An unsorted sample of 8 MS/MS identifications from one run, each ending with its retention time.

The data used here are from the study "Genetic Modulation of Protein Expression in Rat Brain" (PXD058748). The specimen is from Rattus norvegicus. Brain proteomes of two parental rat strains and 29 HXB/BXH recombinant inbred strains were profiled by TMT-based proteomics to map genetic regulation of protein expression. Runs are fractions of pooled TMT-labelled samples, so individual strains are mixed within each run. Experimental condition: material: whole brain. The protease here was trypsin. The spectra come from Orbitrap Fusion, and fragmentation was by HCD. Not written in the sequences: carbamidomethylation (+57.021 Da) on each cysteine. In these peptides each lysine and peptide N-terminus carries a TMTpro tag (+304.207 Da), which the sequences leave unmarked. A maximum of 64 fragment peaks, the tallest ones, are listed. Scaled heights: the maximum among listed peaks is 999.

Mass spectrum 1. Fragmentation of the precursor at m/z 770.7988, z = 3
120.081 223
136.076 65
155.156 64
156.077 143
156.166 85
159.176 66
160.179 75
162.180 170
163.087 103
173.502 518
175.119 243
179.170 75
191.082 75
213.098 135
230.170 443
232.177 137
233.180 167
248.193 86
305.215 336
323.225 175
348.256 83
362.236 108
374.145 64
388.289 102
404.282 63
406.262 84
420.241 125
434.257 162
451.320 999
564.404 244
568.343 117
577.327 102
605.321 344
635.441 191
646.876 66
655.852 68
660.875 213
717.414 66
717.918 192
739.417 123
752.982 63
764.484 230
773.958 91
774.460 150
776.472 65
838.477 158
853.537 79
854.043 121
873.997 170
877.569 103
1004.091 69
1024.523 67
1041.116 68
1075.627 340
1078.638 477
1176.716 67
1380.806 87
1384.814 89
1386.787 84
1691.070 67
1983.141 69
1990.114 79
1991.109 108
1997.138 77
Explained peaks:
  451.320 y1
  564.404 y2
  635.441 y3
  764.484 y4
  877.569 y5
  1176.716 y8
  853.537 y10++
  362.236 b1
  605.321 b4
  660.875 b8++
  717.414 b9++
  773.958 b10++
  838.477 b11++
  873.997 b12++
  577.327 a4
  305.215 intact tag
  774.460 b10++ isotope
  854.043 y10++ isotope
Possible identities:
  GGGEPKGELLEAIK: very strong
Eluted at 76.1 min

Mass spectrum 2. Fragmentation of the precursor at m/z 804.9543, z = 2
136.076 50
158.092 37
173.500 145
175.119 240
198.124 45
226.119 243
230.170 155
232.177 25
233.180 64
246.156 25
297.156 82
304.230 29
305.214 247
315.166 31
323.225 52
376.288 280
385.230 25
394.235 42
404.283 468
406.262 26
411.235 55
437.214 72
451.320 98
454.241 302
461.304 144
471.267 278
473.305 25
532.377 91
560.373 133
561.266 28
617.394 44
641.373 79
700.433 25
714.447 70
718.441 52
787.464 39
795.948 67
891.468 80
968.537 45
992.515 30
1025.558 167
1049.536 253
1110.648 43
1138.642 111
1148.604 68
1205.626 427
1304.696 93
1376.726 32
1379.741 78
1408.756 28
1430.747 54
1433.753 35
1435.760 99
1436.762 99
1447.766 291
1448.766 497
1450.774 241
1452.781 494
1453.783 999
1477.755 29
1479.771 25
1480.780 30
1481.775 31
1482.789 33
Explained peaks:
  175.119 y1
  246.156 y2
  471.267 y4
  641.373 y6
  891.468 y8
  992.515 y9
  1049.536 y10
  1148.604 y11
  1205.626 y12
  404.283 b1
  461.304 b2
  560.373 b3
  617.394 b4
  718.441 b5
  968.537 b7
  1025.558 b8
  1138.642 b9
  158.092 y1-NH3
  454.241 y4-NH3
  700.433 b5-H2O
  787.464 b6-H2O
  376.288 a1
  532.377 a3
  1110.648 a9
  795.948 precursor-H2O++
  198.124 int(PQ-CO)
  226.119 int(PQ)
  297.156 int(PQA)
  315.166 int(GVGT)
  136.076 imm Y
  305.214 intact tag
Possible identities:
  VGVGTSYGLPQAR: very strong
Eluted at 48.8 min

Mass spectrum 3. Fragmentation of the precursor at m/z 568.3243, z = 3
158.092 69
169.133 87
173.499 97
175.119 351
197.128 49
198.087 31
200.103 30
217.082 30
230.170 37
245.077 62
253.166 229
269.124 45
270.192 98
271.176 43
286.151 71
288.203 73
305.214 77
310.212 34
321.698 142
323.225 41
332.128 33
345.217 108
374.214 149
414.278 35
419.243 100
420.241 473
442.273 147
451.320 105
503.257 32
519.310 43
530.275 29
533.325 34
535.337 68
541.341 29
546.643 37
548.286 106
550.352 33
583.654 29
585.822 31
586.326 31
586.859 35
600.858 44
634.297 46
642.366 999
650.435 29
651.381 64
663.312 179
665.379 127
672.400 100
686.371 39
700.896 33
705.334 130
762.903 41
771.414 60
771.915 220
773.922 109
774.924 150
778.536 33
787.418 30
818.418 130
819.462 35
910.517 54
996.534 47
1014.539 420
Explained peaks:
  175.119 y1
  374.214 y3
  503.257 y4
  634.297 y5
  705.334 y6
  818.418 y7
  1014.539 y9
  585.822 y10++
  642.366 y11++
  420.241 b1
  533.325 b2
  345.217 b3++
  535.337 b7++
  600.858 b8++
  665.379 b9++
  700.896 b10++
  158.092 y1-NH3
  286.151 y2-NH3
  996.534 y9-H2O
  672.400 b3-NH3
  169.133 int(PV-CO)
  197.128 int(PV)
  200.103 int(AQ)
  270.192 int(LR)
  310.212 int(PVL)
  332.128 int(AME)
  305.214 intact tag
  586.326 y10++ isotope
Possible identities:
  DLRPVLAMEAQR: very strong
Eluted at 56.9 min

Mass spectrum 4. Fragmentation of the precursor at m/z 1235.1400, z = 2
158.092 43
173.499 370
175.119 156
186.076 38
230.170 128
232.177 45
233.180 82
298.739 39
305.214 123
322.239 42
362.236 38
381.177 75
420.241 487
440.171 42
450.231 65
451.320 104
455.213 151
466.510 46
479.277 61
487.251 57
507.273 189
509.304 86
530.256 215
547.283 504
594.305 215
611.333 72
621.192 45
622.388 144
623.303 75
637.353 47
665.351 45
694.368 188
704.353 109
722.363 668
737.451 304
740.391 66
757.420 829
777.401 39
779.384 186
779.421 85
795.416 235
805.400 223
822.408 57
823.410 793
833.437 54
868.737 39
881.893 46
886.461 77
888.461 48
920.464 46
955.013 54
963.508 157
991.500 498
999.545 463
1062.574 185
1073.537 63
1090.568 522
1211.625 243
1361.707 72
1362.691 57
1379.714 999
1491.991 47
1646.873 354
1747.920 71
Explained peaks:
  175.119 y1
  450.231 y4
  547.283 y5
  757.420 y7
  886.461 y8
  999.545 y9
  1211.625 y11
  1379.714 y13
  1646.873 y16
  1747.920 y17
  420.241 b1
  507.273 b2
  594.305 b3
  722.363 b4
  823.410 b5
  920.464 b6
  991.500 b7
  1090.568 b8
  158.092 y1-NH3
  530.256 y5-NH3
  740.391 y7-NH3
  1361.707 y13-H2O
  1362.691 y13-NH3
  704.353 b4-H2O
  805.400 b5-H2O
  1073.537 b8-NH3
  479.277 a2
  694.368 a4
  795.416 a5
  963.508 a7
  1062.574 a8
  381.177 int(PAPD)
  455.213 int(PDLE)
  623.303 int(PAPDLE)
  665.351 int(PDLEPI)
  305.214 intact tag
Possible identities:
  DSSQTPAVPAPDLEPIPSTSR: very strong
Eluted at 64.2 min

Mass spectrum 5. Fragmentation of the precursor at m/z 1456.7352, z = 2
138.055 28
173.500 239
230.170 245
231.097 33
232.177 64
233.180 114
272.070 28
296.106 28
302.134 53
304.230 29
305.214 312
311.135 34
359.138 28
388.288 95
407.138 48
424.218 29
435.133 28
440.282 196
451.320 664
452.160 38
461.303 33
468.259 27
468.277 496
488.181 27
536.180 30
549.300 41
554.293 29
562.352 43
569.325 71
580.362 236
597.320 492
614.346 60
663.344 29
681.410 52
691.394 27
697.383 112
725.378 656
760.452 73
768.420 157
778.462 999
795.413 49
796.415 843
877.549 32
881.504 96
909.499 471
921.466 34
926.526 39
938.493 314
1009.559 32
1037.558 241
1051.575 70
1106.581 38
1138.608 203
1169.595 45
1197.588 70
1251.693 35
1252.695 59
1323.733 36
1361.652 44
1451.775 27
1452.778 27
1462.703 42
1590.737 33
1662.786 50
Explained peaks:
  451.320 y1
  580.362 y2
  681.410 y3
  778.462 y4
  938.493 y5
  1051.575 y6
  1138.608 y7
  1251.693 y8
  1451.775 y10
  468.277 b1
  597.320 b2
  725.378 b3
  796.415 b4
  909.499 b5
  1037.558 b6
  1197.588 b7
  1590.737 b10
  562.352 y2-H2O
  760.452 y4-H2O
  921.466 y5-NH3
  440.282 a1
  569.325 a2
  697.383 a3
  768.420 a4
  881.504 a5
  1009.559 a6
  1169.595 a7
  231.097 int(TE)
  302.134 int(TEA)
  359.138 int(CPT)
  452.160 int(QCY)
  488.181 int(CPTE)
  305.214 intact tag
  1452.778 y10 isotope
Possible identities:
  YEQAIQCYTEAISLCPTEK: very strong
Eluted at 92.2 min

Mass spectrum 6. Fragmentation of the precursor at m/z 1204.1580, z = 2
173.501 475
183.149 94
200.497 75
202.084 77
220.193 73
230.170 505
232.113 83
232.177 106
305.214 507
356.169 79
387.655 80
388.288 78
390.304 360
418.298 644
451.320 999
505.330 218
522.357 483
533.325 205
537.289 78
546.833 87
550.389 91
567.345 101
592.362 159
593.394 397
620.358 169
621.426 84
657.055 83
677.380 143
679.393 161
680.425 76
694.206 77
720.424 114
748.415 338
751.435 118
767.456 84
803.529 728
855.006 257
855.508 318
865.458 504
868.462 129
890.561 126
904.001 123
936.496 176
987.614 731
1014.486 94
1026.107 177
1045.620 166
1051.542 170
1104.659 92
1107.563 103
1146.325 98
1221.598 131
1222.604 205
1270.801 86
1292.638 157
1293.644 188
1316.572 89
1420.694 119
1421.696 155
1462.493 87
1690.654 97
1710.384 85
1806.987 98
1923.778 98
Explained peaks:
  451.320 y1
  522.357 y2
  593.394 y3
  803.529 y5
  890.561 y6
  987.614 y7
  418.298 b1
  505.330 b2
  592.362 b3
  679.393 b4
  865.458 b6
  936.496 b7
  1107.563 b9
  1221.598 b10
  1292.638 b11
  1420.694 b12
  390.304 a1
  305.214 intact tag
  1293.644 b11 isotope
  1421.696 b12 isotope
Possible identities:
  LSSSADANGNAQPSPLAAK: very strong
Eluted at 47.9 min

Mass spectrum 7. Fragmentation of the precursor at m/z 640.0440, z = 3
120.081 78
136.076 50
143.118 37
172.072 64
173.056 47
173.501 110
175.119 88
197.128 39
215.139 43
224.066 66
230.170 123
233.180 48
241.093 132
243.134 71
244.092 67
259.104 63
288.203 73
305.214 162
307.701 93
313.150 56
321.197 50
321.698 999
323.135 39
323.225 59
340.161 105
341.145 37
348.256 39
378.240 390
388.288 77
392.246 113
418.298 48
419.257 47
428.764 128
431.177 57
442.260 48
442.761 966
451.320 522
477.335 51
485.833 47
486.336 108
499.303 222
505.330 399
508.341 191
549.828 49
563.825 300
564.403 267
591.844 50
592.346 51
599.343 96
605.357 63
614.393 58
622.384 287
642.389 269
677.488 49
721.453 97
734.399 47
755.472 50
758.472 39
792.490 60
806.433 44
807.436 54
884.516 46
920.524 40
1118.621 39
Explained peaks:
  451.320 y1
  508.341 y2
  622.384 y3
  721.453 y4
  792.490 y5
  392.246 b1
  505.330 b2
  642.389 b3
  321.698 b3++
  755.472 b4
  378.240 b4++
  884.516 b5
  442.761 b5++
  499.303 b6++
  563.825 b7++
  599.343 b8++
  605.357 y3-NH3
  477.335 a2
  614.393 a3
  172.072 int(NG)
  215.139 int(LE-CO)
  243.134 int(LE)
  305.214 intact tag
Possible identities:
  SLHLELEAVNGK: very strong
Eluted at 67.3 min

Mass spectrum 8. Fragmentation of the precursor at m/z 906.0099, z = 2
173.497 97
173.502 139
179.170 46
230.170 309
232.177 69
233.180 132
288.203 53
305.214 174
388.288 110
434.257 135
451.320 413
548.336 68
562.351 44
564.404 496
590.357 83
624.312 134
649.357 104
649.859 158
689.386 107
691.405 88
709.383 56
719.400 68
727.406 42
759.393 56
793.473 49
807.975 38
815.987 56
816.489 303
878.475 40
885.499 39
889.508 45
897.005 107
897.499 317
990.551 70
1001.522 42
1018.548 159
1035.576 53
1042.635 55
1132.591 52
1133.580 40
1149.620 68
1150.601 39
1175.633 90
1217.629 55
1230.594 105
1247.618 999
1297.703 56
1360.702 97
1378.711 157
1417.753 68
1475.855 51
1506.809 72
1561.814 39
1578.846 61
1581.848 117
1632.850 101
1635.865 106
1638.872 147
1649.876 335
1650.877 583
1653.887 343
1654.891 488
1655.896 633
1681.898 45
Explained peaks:
  451.320 y1
  564.404 y2
  793.473 y4
  689.386 y9++
  434.257 b1
  590.357 b2
  719.400 b3
  889.508 b5
  1018.548 b6
  1132.591 b7
  1247.618 b8
  624.312 b8++
  1360.702 b9
  759.393 b4-NH3
  1001.522 b6-NH3
  1230.594 b8-NH3
  691.405 a3
  990.551 a6
  897.005 precursor-H2O++
  897.499 precursor-NH3++
  305.214 intact tag
Possible identities:
  EREGLENDLK: very strong
Eluted at 33.2 min